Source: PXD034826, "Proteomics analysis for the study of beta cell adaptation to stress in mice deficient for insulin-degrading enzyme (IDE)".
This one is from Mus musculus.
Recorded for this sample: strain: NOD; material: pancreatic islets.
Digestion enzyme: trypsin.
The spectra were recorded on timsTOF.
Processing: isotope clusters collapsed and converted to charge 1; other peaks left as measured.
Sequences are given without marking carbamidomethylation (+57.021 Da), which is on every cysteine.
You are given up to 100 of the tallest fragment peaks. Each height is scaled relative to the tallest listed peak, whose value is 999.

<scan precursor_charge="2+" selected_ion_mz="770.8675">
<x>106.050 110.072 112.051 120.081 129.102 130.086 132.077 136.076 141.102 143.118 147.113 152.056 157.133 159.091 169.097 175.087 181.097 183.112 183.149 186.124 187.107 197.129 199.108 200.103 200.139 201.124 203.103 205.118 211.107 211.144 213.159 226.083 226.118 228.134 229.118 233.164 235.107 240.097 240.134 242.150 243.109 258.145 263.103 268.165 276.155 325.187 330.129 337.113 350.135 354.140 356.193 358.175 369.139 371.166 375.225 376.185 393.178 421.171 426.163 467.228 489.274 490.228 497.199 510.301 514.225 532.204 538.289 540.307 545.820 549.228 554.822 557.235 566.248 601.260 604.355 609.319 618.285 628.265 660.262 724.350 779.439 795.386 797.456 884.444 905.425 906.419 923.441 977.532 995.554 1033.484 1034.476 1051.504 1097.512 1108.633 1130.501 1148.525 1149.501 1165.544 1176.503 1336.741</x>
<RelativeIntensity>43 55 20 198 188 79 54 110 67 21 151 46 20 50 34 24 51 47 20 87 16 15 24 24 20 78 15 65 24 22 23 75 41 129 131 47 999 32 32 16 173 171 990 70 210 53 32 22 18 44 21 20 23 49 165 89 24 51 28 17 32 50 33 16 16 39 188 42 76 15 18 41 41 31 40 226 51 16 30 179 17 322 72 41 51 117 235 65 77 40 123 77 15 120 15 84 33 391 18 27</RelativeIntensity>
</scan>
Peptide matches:
1) DFINQQADAYVEK 0.99
Modifications: none
Mass error: -0.1 ppm
Intensity explained: 73%
Protein's organism: Mus musculus
Observed mass: 1539.720 Da
Order not shown by the fragments: D1-F2
Annotated peaks: 235.107 -> a2, 263.103 -> b2, 1165.544 -> y10, 795.386 -> y7, 923.441 -> y8, 609.319 -> y5, 276.155 -> y2, 120.081 -> immonium F, 538.289 -> y4, 129.102 -> y1-H2O, 724.350 -> y6, 243.109 -> internal NQ, 258.145 -> y2-H2O, 375.225 -> y3, 147.113 -> y1, 229.118 -> internal VE, 228.134 -> internal IN, 1034.476 -> y9-NH3, 906.419 -> y8-NH3, 136.076 -> immonium Y, 376.185 -> b3, 1148.525 -> y10-NH3, 130.086 -> y1-NH3, 201.124 -> internal VE-CO, 1051.504 -> y9, 905.425 -> y8-H2O, 618.285 -> b5, 421.171 -> internal ADAY, 490.228 -> b4, 371.166 -> internal NQQ, 1033.484 -> y9-H2O, 601.260 -> b5-NH3, 200.103 -> internal QA, 211.107 -> internal VE-H2O, 356.193 -> internal INQ, 358.175 -> b3-H2O, 200.139 -> internal IN-CO, 350.135 -> internal DAY